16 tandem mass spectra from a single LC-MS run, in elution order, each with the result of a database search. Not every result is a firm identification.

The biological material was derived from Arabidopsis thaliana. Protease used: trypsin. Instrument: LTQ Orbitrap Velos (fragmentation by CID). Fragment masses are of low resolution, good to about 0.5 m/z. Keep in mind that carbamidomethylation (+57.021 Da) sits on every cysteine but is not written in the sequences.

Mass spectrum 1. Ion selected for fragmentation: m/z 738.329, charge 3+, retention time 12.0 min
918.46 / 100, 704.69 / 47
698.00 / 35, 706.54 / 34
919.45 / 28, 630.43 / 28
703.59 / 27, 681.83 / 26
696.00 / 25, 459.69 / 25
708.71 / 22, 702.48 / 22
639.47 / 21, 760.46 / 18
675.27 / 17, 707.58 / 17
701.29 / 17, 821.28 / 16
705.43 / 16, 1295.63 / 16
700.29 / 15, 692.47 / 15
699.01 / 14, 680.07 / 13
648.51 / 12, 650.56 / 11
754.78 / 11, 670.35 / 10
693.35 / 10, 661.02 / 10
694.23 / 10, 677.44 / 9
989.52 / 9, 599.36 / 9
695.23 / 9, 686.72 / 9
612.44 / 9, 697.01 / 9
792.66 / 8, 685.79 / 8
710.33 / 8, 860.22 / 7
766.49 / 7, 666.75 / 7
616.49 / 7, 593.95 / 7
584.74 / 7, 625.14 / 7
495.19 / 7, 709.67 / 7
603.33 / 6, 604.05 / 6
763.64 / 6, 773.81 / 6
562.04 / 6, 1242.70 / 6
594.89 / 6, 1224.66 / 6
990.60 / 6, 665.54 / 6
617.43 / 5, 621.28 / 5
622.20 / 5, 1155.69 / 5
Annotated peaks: y11²⁺ at 495.19; b13-H2O²⁺ at 639.47; b13²⁺ at 648.51; y15²⁺ at 675.27; y7 at 677.44; y9 at 821.28; y10 at 918.46; y10 isotope at 919.45; y11 at 989.52; y11 isotope at 990.60; b12 at 1224.66; b13 at 1295.63
Assignment: AKDTSCTTGQSSAPSGDATGDAK, good, 90%
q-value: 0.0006

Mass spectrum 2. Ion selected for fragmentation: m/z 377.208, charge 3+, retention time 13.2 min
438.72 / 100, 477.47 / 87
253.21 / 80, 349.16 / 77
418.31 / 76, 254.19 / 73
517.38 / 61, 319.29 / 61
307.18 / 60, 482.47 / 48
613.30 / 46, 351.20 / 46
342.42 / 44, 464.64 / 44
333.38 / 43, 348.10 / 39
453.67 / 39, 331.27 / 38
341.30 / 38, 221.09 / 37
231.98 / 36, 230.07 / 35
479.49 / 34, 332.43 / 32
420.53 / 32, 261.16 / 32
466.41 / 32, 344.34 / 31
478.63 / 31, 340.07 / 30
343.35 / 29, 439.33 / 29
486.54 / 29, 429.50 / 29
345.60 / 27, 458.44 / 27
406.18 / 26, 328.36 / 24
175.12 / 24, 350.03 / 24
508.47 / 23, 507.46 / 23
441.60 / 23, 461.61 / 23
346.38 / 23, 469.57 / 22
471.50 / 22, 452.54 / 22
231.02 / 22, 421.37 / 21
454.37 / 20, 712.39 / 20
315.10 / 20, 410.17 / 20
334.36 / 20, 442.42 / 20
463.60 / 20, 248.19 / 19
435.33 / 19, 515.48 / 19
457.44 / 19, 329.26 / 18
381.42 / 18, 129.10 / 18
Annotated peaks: y1-H2O or a1 at 129.10; y2 at 248.19; b5²⁺ at 307.18; y3 at 319.29; a3 at 341.30; b3-H2O at 351.20; y7²⁺ at 381.42; b7²⁺ at 406.18; y4 at 418.31; y8²⁺ at 438.72; y5 at 517.38; b5 at 613.30; b6 at 712.39
Assignment: RPDPM[Oxidation]VVATK, firm, 99%
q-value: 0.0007

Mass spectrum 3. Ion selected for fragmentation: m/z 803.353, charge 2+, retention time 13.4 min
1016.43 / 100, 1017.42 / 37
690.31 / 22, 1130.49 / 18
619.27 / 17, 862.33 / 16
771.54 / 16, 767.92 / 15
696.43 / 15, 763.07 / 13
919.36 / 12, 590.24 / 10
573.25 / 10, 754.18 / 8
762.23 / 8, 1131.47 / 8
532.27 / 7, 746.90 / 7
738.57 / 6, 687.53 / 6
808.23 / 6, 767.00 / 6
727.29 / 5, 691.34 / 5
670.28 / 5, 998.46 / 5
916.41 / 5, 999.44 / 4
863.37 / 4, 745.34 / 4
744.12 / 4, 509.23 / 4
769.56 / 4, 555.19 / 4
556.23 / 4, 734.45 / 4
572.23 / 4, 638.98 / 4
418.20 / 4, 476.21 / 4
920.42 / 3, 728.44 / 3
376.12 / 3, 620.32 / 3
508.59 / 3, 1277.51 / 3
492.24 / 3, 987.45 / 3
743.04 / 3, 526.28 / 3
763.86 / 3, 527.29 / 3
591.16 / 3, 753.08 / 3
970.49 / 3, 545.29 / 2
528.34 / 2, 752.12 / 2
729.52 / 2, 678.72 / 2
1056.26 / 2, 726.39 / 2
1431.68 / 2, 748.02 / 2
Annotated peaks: y3 at 418.20; b4 at 476.21; y4 at 532.27; b5-H2O at 572.23; b5-NH3 at 573.25; b5 at 590.24; b5 isotope at 591.16; y5 at 619.27; y5 isotope at 620.32; b6-NH3 at 670.28; y6 at 690.31; y6 isotope at 691.34; y13²⁺ at 696.43; b7-H2O at 726.39; b7-NH3 at 727.29; b7-NH3 isotope at 728.44; y14²⁺ at 746.90; y8 at 862.33; y8 isotope at 863.37; b9 at 916.41; y9 at 919.36; y9 isotope at 920.42; b10 at 987.45; y10-H2O at 998.46; y10 at 1016.43; y10 isotope at 1017.42; y11 at 1130.49; y11 isotope at 1131.47; y12 at 1277.51; b14 at 1431.68
Assignment: LTNM[Oxidation]NPGGDASNQDR, firm, 99%
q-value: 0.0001

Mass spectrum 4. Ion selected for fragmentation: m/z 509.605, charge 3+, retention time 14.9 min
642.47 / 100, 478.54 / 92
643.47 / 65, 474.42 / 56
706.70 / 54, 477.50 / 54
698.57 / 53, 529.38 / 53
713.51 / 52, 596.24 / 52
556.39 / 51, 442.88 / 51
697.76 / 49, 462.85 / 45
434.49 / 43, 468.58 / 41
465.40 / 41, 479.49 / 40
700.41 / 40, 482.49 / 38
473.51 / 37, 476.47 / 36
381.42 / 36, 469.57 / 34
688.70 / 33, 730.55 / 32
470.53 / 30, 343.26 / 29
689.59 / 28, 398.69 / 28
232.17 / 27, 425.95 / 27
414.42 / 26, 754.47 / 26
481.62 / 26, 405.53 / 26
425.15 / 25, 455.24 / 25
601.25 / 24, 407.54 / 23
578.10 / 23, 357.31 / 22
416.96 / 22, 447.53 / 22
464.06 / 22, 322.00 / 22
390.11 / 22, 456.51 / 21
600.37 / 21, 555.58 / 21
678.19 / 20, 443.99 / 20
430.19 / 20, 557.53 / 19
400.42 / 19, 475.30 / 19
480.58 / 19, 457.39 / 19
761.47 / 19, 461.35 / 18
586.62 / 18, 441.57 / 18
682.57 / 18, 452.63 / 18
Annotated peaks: b6²⁺ at 322.00; b7²⁺ at 357.31; b8²⁺ at 414.42; b9²⁺ at 442.88; y4 at 455.24; b5 at 529.38; y5 at 556.39; y5 isotope at 557.53; b6 or y13²⁺ at 642.47; y6 at 643.47; y7 at 700.41; b14²⁺ at 706.70; b7 at 713.51
Assignment: SRGEVIANGSTKPNP, firm, 99%
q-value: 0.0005

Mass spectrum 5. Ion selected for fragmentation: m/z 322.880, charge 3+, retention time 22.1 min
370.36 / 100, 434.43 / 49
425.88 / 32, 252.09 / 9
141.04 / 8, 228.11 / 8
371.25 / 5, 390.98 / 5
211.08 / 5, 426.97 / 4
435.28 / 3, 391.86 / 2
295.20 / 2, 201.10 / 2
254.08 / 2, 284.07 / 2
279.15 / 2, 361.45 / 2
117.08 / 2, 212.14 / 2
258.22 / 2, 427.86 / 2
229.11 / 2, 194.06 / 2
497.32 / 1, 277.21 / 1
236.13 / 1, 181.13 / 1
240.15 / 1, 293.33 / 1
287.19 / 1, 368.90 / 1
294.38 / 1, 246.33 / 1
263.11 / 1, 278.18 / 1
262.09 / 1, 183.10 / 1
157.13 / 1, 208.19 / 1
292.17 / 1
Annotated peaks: y6²⁺ at 370.36; b4 at 425.88; b4 isotope at 426.97; y7²⁺ at 434.43
Assignment: VQVVLRPR, good, 90%
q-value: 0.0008

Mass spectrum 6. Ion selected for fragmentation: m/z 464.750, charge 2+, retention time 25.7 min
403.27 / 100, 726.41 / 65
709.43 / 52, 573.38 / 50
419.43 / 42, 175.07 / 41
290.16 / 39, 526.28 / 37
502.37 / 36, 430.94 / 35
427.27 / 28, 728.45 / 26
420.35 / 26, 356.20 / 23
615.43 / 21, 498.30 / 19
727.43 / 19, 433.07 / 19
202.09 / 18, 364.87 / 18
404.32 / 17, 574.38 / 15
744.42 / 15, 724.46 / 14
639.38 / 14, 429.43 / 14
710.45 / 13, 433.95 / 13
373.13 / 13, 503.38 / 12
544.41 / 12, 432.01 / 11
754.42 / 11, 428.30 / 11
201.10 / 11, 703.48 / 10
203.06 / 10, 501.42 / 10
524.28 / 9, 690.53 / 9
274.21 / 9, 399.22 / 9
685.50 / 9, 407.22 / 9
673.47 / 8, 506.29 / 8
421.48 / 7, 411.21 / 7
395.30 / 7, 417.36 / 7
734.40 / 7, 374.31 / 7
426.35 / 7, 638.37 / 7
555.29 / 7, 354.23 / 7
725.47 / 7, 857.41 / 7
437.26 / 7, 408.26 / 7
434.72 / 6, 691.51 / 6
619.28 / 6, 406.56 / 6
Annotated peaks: y1 at 175.07; y2 at 290.16; y3 at 403.27; y3 isotope at 404.32; a4 at 498.30; b4 at 526.28; b5 at 639.38; b6 at 754.42
Assignment: SKYFLDR, speculative, 30% / KYFSIDR, speculative, 30%
More than one peptide fits the precursor and some of the fragments.

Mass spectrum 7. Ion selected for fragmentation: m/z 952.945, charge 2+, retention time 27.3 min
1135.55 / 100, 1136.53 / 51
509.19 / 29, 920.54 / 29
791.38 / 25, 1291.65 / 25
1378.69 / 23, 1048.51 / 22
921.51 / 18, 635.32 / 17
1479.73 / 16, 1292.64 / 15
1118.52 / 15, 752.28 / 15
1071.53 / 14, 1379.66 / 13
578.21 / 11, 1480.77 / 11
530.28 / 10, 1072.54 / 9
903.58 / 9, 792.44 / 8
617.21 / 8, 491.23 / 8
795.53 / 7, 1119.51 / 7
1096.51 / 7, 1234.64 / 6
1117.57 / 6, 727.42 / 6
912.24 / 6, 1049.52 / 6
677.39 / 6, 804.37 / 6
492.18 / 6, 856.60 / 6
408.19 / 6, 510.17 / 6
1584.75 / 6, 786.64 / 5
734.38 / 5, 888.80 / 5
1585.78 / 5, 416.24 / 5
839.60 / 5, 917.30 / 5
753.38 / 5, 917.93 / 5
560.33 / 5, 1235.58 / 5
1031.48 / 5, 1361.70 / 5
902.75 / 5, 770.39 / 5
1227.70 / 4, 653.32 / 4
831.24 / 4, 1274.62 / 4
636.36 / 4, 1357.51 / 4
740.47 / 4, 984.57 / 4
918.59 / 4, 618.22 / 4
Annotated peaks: b4-H2O at 408.19; y3 at 416.24; b5-H2O at 509.19; y4 at 530.28; b7-H2O at 653.32; y5 at 677.39; y13²⁺ at 740.47; b8-H2O at 752.28; b8 at 770.39; y6 at 791.38; y6 isotope at 792.44; y14²⁺ at 804.37; y7 at 920.54; y7 isotope at 921.51; y8-NH3 at 1031.48; y8 at 1048.51; y8 isotope at 1049.52; b11-H2O at 1096.51; y9-H2O at 1117.57; y9-NH3 at 1118.52; y9-NH3 isotope at 1119.51; y9 at 1135.55; y9 isotope at 1136.53; y10 at 1234.64; y10 isotope at 1235.58; y11-NH3 at 1274.62; y11 at 1291.65; y11 isotope at 1292.64; b13-H2O at 1357.51; y12-NH3 at 1361.70; y12 at 1378.69; y12 isotope at 1379.66; y13 at 1479.73; y13 isotope at 1480.77; b15-H2O at 1584.75
Assignment: EPAQTSGVSQENM[Oxidation]NLQR, firm, 99%
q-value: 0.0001

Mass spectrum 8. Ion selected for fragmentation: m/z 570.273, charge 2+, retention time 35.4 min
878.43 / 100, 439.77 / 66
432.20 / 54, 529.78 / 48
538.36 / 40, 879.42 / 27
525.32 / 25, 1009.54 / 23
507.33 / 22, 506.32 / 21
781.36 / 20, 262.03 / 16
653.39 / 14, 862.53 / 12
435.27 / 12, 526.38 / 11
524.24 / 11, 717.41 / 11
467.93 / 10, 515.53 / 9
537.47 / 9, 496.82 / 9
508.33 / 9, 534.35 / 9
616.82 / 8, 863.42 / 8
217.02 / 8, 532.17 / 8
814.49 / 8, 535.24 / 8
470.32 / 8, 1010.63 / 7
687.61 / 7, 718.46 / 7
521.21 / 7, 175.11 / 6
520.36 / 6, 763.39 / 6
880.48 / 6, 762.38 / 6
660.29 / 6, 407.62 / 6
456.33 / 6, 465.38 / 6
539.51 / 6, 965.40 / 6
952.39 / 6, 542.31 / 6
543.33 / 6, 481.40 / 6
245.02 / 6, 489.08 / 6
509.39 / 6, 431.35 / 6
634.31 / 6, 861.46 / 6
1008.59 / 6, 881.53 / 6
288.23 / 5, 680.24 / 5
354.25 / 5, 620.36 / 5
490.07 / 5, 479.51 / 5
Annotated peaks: y1 at 175.11; b2-NH3 at 245.02; b2 at 262.03; y2 at 288.23; y3 at 435.27; y7²⁺ at 439.77; y8²⁺ at 496.82; y4 at 506.32; b5 at 634.31; y5 at 653.39; y6-H2O at 763.39; y6 at 781.36; y7-NH3 at 861.46; y7 at 878.43; y7 isotope at 879.42; b8 at 965.40
Assignment: M[Oxidation]NPQM[Oxidation]AFIR, firm, 99%
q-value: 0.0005

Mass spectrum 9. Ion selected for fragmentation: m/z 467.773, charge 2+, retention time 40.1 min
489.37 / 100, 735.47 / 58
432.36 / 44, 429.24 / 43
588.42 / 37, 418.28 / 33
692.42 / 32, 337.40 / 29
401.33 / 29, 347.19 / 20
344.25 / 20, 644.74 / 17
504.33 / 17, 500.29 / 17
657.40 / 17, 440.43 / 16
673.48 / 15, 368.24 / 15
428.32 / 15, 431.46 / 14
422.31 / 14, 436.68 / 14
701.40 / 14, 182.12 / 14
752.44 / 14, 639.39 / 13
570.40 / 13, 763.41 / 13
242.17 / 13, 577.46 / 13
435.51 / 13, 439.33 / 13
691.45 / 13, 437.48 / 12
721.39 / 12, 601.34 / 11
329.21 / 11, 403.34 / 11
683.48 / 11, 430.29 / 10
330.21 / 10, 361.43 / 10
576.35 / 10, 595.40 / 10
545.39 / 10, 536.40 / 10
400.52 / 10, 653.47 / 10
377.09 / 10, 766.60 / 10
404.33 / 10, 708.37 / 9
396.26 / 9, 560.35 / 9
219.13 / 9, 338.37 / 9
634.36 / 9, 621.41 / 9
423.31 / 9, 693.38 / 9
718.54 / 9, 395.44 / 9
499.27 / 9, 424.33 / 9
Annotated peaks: b2-H2O at 182.12; b3-H2O or y3-H2O at 329.21; b3 or y3 at 347.19; y4 at 418.28; b4-NH3 at 429.24; b4-NH3 isotope at 430.29; y5 at 489.37; b5-H2O at 499.27; b5-NH3 at 500.29; y6-H2O or b6-H2O at 570.40; y6 at 588.42; b7-H2O at 657.40; y7 at 735.47
Assignment: QAFVAASIK, firm, 99%
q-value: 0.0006

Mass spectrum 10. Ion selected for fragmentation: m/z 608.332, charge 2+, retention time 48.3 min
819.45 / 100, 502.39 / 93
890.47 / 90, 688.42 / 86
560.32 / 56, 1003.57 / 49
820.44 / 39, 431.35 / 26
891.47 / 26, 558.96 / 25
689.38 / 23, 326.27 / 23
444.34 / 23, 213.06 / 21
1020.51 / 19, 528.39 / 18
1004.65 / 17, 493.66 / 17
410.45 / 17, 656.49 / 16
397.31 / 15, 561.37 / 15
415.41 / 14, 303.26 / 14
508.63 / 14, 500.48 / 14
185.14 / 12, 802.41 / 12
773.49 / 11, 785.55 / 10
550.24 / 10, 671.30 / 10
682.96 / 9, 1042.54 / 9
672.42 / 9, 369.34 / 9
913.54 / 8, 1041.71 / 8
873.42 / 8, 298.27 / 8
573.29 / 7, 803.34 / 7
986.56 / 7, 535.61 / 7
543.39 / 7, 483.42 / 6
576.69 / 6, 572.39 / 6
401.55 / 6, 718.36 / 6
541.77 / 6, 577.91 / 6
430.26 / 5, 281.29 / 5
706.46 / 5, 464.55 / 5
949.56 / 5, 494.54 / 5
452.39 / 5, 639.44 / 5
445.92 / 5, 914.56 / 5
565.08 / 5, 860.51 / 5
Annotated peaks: a2 at 185.14; a3 at 298.27; y2 at 303.26; b3 at 326.27; a4 at 369.34; b4 at 397.31; y6²⁺ at 410.45; y3 at 431.35; y7²⁺ at 445.92; y8²⁺ at 502.39; b5 at 528.39; y4-NH3 at 543.39; y9²⁺ at 558.96; y4 at 560.32; y4 isotope at 561.37; b6-NH3 at 639.44; b6 at 656.49; y5 at 688.42; y5 isotope at 689.38; b7 at 785.55; y6-NH3 at 802.41; y6-NH3 isotope at 803.34; y6 at 819.45; y6 isotope at 820.44; y7-NH3 at 873.42; y7 at 890.47; y7 isotope at 891.47; b8 at 913.54; b8 isotope at 914.56; y8-NH3 at 986.56; y8 at 1003.57; y8 isotope at 1004.65; b9 at 1041.71
Assignment: VLLAMQEQQR, firm, 99%
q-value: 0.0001

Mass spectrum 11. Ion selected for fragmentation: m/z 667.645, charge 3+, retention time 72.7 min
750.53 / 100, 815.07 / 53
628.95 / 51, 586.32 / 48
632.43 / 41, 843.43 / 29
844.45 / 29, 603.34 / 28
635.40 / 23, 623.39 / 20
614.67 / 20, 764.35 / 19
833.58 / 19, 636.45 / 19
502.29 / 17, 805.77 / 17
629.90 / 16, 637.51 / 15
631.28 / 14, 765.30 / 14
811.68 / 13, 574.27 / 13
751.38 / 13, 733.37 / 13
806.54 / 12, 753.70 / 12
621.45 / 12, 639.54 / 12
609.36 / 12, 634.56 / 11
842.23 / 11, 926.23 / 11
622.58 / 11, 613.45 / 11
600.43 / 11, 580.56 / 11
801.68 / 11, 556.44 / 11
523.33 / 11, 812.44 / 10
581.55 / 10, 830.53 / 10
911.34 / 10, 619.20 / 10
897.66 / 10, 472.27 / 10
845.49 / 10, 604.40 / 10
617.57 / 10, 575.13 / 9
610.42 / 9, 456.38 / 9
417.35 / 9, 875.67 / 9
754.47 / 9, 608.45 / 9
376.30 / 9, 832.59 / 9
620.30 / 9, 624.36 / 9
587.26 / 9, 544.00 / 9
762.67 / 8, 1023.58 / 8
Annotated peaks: b4 at 502.29; y8²⁺ at 523.33; y14³⁺ at 586.32; y10²⁺ at 628.95; y12²⁺ at 750.53; y13²⁺ at 815.07; y6 at 833.58; b7 at 842.23
Assignment: DEKEWGPNPDEFRPER, good, 90%
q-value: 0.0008

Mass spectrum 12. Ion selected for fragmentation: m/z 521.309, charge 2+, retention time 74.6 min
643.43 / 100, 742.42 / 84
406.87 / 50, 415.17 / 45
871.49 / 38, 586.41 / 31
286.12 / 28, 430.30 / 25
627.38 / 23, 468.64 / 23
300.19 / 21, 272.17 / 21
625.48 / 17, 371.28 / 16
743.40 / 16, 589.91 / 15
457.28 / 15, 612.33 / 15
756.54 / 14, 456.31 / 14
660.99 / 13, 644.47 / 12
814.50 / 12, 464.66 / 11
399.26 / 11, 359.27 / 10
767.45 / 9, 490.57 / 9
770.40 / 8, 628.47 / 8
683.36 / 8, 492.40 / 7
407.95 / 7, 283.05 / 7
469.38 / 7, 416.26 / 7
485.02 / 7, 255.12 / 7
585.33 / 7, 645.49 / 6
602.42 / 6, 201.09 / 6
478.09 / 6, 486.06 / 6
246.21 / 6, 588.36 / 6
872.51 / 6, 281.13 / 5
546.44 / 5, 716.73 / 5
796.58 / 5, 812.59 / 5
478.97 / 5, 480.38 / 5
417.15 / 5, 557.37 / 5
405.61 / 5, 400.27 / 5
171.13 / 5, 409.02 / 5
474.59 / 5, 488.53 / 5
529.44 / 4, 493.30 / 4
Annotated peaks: b2 at 201.09; y2 or b3 at 272.17; y3 at 359.27; b5 at 456.31; y4-H2O at 469.38; y5 at 586.41; b7 at 683.36
Assignment: ISAPSVKSPR, good, 90%
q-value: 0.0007

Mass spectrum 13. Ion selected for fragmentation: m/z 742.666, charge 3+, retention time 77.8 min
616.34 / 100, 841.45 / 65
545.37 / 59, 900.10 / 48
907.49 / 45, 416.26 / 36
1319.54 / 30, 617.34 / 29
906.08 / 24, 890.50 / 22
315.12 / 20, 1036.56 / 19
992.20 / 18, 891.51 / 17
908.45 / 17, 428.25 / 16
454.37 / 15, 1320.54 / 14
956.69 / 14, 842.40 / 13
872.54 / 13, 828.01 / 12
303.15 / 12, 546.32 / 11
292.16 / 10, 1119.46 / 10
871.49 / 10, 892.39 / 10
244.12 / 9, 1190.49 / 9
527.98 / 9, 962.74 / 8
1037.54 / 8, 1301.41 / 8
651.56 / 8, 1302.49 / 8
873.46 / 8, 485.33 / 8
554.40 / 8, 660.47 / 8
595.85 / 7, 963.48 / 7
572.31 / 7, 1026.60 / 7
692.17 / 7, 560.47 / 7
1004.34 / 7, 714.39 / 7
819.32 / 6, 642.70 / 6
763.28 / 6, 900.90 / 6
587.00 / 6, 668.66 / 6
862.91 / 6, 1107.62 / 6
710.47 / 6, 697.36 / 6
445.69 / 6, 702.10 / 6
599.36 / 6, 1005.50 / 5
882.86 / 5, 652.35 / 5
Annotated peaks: b2 at 244.12; y2 at 303.15; b3 at 315.12; y3 at 416.26; b4 at 428.25; y7²⁺ at 454.37; b5 at 485.33; y4 at 545.37; y4 isotope at 546.32; b11²⁺ at 560.47; b6 at 572.31; b12²⁺ at 595.85; y5-NH3 at 599.36; y5 at 616.34; y5 isotope at 617.34; b13-H2O²⁺ at 651.56; b7-H2O at 714.39; b8 at 819.32; y14²⁺ at 828.01; b16²⁺ at 841.45; y15²⁺ at 871.49; y7-NH3 or b9 at 890.50; y16²⁺ at 900.10; b17²⁺ at 906.08; y7 at 907.49; y7 isotope at 908.45; y17²⁺ at 956.69; b18²⁺ at 962.74; y18²⁺ at 992.20; b10 at 1004.34; b10 isotope at 1005.50; b19²⁺ at 1026.60; y8 at 1036.56; y8 isotope at 1037.54; y9 at 1107.62; b11 at 1119.46; b12 at 1190.49; b13 at 1319.54; b13 isotope at 1320.54
Assignment: DQALGSCSANDAEYQAELQR, firm, 99%
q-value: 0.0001

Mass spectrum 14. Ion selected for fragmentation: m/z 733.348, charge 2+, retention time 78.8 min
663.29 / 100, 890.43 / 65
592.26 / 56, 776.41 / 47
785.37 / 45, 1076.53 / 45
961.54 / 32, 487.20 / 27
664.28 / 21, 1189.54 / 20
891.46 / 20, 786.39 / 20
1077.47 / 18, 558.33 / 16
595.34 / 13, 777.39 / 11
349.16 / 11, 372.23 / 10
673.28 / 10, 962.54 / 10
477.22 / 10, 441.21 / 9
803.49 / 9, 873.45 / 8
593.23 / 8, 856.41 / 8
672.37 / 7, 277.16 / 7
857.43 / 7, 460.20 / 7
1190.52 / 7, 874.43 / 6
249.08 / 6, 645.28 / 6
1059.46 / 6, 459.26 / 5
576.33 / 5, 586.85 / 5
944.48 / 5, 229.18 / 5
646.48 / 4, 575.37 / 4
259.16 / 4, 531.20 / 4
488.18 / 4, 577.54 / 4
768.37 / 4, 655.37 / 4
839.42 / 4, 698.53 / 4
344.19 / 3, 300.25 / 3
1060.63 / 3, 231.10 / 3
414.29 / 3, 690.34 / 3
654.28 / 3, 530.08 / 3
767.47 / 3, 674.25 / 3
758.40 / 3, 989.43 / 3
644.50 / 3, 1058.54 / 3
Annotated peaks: a2 at 249.08; b2-H2O at 259.16; b2 at 277.16; y5-H2O at 558.33; y5 at 576.33; y11²⁺ at 595.34; b6-H2O at 672.37; b6-NH3 at 673.28; b6-NH3 isotope at 674.25; b6 at 690.34; y7-H2O at 758.40; y7 at 776.41; y7 isotope at 777.39; b8-NH3 at 873.45; b8 at 890.43; b8 isotope at 891.46; y10-NH3 at 1058.54; y11 at 1189.54; y11 isotope at 1190.52
Assignment: EFNDALEALDSNK, good, 90%
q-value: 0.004

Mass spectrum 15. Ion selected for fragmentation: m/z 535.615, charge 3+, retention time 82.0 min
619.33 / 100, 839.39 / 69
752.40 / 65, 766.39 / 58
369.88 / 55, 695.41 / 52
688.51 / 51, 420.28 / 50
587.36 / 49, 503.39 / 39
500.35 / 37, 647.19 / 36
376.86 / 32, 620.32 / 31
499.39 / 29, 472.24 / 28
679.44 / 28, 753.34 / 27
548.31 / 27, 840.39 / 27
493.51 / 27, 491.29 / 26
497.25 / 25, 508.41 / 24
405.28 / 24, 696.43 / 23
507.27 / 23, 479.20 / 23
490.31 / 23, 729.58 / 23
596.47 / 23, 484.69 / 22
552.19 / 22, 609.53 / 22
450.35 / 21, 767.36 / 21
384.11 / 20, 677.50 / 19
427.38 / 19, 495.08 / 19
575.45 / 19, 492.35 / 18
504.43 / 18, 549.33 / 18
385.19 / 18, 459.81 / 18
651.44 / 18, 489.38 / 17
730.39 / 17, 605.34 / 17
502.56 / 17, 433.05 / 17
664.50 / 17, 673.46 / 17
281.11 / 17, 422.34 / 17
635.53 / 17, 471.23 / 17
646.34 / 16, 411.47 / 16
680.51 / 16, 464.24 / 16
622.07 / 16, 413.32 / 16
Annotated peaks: y6²⁺ at 376.86; y3 at 385.19; y7²⁺ at 420.28; b7²⁺ at 427.38; b4 at 472.24; y4 at 548.31; b5 at 619.33; b5 isotope at 620.32; b11²⁺ at 679.44; y5 at 695.41; y5 isotope at 696.43; y6 or y12²⁺ at 752.40; b6 at 766.39; b6 isotope at 767.36; y7 at 839.39; y7 isotope at 840.39
Assignment: TRITFFSGFYHTK, firm, 99%
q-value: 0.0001

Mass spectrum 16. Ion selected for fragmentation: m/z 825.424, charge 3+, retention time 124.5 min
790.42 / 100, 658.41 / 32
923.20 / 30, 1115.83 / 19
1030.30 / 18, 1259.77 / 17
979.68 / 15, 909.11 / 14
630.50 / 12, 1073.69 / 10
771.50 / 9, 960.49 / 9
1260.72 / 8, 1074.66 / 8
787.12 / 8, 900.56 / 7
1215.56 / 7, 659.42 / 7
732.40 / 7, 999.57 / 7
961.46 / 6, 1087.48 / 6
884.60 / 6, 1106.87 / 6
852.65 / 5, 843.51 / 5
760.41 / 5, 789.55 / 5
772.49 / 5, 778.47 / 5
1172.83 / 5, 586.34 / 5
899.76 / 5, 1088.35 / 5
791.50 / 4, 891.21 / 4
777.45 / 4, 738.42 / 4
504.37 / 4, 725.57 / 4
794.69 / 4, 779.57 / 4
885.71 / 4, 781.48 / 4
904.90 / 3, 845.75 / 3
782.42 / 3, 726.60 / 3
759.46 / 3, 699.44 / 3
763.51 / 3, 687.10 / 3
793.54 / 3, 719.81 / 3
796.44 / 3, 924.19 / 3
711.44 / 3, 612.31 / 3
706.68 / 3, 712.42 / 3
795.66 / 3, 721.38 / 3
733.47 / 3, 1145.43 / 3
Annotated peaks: b6-H2O at 612.31; y11²⁺ at 630.50; y6 at 658.41; y6 isotope at 659.42; y7 at 771.50; y7 isotope at 772.49; b7 at 777.45; y8 at 884.60; y8 isotope at 885.71; b16²⁺ at 909.11; y16²⁺ at 923.20; y17²⁺ at 979.68; y9 at 999.57; y18²⁺ at 1030.30; y20²⁺ at 1115.83; b11 at 1215.56; y11 at 1259.77; y11 isotope at 1260.72
Assignment: DEGNTLFSTHIPYDLLPESVVK, firm, 99%
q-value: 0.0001